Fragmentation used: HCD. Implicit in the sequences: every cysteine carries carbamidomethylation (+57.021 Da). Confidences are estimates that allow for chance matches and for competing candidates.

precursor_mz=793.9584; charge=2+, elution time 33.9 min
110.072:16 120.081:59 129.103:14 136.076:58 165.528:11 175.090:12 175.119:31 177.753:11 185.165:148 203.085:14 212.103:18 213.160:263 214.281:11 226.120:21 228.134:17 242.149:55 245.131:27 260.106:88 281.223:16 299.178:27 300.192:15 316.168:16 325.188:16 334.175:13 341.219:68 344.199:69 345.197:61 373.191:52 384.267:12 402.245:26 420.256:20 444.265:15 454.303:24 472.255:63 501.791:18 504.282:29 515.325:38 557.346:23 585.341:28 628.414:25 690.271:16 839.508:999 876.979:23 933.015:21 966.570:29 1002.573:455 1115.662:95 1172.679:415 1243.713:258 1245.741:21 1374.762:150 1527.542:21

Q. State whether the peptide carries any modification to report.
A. No, none to report.

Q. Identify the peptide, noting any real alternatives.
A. VLMAGLYPNLIQVR
P(correct): 99%
Also possible: nothing close

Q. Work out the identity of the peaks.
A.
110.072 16 unknown
120.081 59 unknown
129.103 14 unknown
136.076 58 imm Y
165.528 11 unknown
175.090 12 int. MA-CO
175.119 31 y1
177.753 11 unknown
185.165 148 a2
203.085 14 int. MA
212.103 18 int. PN
213.160 263 b2
214.281 11 unknown
226.120 21 unknown
228.134 17 int. NL
242.149 55 int. IQ
245.131 27 int. LM
260.106 88 int. MAG
281.223 16 unknown
299.178 27 unknown
300.192 15 unknown
316.168 16 int. LMA
325.188 16 int. PNL
334.175 13 int. GLY
341.219 68 int. NLI
344.199 69 b3
345.197 61 unknown
373.191 52 int. LMAG
384.267 12 unknown
402.245 26 y3
420.256 20 y7(2+)
444.265 15 a5
454.303 24 int. LIQV
472.255 63 b5
501.791 18 y8(2+)
504.282 29 unknown
515.325 38 y4
557.346 23 a6
585.341 28 b6
628.414 25 y5
690.271 16 unknown
839.508 999 y7
876.979 23 unknown
933.015 21 unknown
966.570 29 unknown
1002.573 455 y8
1115.662 95 y9
1172.679 415 y10
1243.713 258 y11
1245.741 21 unknown
1374.762 150 y12
1527.542 21 unknown

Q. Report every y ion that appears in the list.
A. y1, y3, y4, y5, y7, y8, y9, y10, y11 and y12.